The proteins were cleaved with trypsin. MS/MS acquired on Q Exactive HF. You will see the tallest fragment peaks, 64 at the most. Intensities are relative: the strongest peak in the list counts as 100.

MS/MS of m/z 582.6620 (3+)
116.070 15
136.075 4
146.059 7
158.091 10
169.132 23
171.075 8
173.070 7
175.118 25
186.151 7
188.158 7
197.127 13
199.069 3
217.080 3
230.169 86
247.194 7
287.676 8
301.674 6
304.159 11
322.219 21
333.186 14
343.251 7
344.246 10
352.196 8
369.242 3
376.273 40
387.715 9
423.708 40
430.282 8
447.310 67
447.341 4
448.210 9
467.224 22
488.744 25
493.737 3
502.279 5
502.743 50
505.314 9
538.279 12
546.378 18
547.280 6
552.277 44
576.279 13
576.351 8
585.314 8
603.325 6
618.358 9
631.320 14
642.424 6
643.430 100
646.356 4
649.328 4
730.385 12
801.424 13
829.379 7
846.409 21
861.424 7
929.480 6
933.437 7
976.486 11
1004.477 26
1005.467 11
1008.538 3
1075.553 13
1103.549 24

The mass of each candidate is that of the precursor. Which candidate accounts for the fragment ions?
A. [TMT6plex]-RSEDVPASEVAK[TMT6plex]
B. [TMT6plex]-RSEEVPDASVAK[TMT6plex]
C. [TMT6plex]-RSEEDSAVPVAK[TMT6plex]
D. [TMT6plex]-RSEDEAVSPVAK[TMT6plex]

[TMT6plex]-RSEEDSAVPVAK[TMT6plex], option C. Matches (b and y ions) = 4 for A, 4 for B, 14 for C and 10 for D.

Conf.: very strong
Fragment annotation:
ion	m/z
y1	376.273
y2	447.310
y3	546.378
y4	643.430
y4++	322.219
b3++	301.674
b5	846.409
b5++	423.708
b6	933.437
b6++	467.224
b7	1004.477
b7++	502.743
b8	1103.549
b8++	552.277
y2-NH3	430.282
b3-NH3	585.314
b5-NH3	829.379
b7-H2O++	493.737
a7	976.486
a8	1075.553
int. VP-CO	169.132
int. VP	197.127
int. SE-H2O	199.069
int. SE	217.080
whole tag	230.169